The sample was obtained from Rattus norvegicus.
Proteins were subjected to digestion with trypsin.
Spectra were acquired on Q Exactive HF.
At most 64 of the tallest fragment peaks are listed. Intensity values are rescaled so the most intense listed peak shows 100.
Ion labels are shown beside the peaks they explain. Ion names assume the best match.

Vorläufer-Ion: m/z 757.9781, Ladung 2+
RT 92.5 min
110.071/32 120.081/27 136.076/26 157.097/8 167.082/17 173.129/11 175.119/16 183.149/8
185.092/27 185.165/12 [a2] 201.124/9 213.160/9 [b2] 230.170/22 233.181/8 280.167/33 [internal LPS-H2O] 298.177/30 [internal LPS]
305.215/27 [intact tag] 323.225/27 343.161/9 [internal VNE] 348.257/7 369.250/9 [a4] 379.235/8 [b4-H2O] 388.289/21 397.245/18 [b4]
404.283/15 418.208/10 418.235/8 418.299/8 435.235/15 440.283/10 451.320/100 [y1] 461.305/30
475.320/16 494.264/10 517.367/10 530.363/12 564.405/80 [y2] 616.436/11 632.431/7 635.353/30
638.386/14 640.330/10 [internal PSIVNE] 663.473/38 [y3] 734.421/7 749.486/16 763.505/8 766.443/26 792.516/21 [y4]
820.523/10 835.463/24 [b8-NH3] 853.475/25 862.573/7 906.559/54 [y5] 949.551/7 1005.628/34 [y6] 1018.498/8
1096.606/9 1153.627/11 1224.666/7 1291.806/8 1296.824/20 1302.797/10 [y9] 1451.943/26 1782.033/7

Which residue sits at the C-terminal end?
Lysine, i.e. K.

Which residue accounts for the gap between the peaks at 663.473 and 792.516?
They sit 129.043 apart, and that matches glutamate (E) (residue mass 129.043).

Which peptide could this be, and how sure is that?
* VLPSIVNEVLK[TMTpro] (confidence 99%)